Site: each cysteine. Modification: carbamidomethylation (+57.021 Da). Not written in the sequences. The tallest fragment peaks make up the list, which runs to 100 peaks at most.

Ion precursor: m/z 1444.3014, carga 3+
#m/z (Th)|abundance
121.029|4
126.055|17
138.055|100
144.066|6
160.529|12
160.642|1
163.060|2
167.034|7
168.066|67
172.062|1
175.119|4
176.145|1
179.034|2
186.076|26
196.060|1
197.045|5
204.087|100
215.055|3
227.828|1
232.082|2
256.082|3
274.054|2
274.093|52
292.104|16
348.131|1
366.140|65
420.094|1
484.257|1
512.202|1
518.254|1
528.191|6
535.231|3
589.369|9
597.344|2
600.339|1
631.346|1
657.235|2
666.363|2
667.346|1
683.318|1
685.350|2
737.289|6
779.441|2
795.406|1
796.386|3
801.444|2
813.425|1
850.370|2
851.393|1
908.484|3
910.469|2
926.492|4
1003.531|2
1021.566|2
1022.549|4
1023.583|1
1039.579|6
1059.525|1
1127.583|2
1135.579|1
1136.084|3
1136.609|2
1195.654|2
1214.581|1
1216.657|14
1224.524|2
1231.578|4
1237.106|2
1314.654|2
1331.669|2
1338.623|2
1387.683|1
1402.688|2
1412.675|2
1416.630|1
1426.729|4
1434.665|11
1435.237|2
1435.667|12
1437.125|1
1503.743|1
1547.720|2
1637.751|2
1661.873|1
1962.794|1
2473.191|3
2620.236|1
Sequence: IESINQQLLPLGNISDNMDR plus an N-glycan near 2061 Da; its composition is open
Confidence: highly likely
Alternative assignments: nothing close
Assignments: 138.055 [ox HexNAc fragment]; 144.066 [ox HexNAc fragment]; 168.066 [ox HexNAc-2H2O]; 175.119 [y1]; 186.076 [ox HexNAc-H2O]; 204.087 [ox HexNAc]; 366.140 [ox HexHexNAc]; 512.202 [ox HexHexNAcFuc]; 528.191 [ox Hex2HexNAc]; 535.231 [y4]; 667.346 [b6-H2O]; 685.350 [b6]; 737.289 [y6]; 795.406 [b7-H2O]; 796.386 [b7-NH3]; 850.370 [y7]; 908.484 [b8-H2O]; 926.492 [b8]; 1021.566 [b9-H2O]; 1022.549 [b9-NH3]; 1039.579 [b9]; 1135.579 [Y0++]; 1136.084 [Y0++ isotope]; 1231.578 [y11]; 1237.106 [Y1++]; 2473.191 [Y1]

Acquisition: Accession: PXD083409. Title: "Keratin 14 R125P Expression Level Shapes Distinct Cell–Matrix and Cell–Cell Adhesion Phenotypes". Sample origin: Homo sapiens. Sample details: material: integrin adhesion complexes from keratinocytes; time: 72 h culture; extract: DTBP-crosslinked integrin adhesion complex isolation, in-gel trypsin digestion. Proteolysis: trypsin. Instrument | Q Exactive HF.